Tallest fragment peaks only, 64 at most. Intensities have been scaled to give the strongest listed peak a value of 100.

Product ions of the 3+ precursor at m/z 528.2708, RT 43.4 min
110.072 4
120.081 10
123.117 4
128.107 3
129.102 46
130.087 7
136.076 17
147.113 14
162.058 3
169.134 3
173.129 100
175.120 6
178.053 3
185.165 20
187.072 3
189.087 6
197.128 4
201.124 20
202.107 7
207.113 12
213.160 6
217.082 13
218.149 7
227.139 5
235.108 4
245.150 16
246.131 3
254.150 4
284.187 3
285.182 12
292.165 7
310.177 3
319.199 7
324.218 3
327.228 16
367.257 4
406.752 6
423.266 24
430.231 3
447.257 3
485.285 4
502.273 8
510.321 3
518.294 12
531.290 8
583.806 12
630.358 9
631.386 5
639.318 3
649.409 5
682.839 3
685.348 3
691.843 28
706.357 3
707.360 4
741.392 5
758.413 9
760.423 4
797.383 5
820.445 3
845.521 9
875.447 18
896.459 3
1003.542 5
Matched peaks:
mz,ion
129.10,y1-H2O
130.09,y1-NH3
136.08,Y immonium
147.11,y1
173.13,a2
189.09,int(SE-CO)
201.12,b2
217.08,int(SE)
218.15,y2
292.17,int(YK)
319.20,y3
430.23,y4-NH3
447.26,y4
502.27,y9^2
518.29,y5
583.81,y10^2
639.32,y11-H2O^2
682.84,y12-H2O^2
691.84,y12^2
760.42,y7
875.45,y8
1003.54,y9
Interpretation: SLSEYKDELAQTAK, near certain
Chemical formula: C68H111N17O26 | Mass error: +1.2 ppm | Explained intensity: 56% | Bond coverage: 10 of 13 | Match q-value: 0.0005 | Protein match: Fructose-bisphosphate aldolase (FBA1, D7FNZ9) | Location: 42-55 | Species: Ectocarpus siliculosus | Measured neutral mass: 1581.791 Da | Cleavage: one end was not made by the enzyme | Order not shown by the fragments: S1-L2, S3-E4, E8-L9

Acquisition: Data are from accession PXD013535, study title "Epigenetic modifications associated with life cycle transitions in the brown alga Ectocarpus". Source species: Ectocarpus siliculosus. Sample conditions: strain: Ec32; material: histones from isolated nuclei; extract: acid-extracted histones, SDS-PAGE gel band, protease digest. Enzymatic digestion was performed using trypsin. For these measurements the instrument was Q Exactive HF-X and fragmentation was done by HCD.